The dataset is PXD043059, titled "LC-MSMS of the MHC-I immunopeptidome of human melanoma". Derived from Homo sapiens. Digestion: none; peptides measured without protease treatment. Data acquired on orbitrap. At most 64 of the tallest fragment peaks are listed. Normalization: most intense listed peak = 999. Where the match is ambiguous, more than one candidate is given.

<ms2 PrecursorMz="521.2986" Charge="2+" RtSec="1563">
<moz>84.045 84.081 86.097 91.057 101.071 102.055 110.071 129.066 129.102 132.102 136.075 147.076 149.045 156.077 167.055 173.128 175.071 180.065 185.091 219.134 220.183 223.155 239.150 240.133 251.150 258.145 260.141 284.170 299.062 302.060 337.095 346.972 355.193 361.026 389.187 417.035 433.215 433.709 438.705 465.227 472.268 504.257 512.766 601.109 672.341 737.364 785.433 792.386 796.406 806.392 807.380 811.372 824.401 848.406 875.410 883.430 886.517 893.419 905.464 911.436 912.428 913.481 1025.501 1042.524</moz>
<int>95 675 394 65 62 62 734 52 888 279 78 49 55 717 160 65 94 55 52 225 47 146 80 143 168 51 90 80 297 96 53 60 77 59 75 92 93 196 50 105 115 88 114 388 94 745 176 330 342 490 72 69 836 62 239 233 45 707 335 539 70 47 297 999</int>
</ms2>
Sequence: KQLM[Oxidation]QIKH 75% / KQIASVMKH 5%
The evidence is split between these peptides.
Neutral mass: 1040.583 Da
Peak labels for the first candidate: y1 = 156.077, y2 = 284.170, y5 = 672.341, y6 = 785.433, y7 = 913.481, b7 = 886.517, b2-H2O = 239.150, b2-NH3 = 240.133, imm. Q-NH3 = 84.045, imm. K-NH3 = 84.081, imm. L/I = 86.097, imm. Q = 101.071, imm. H = 110.071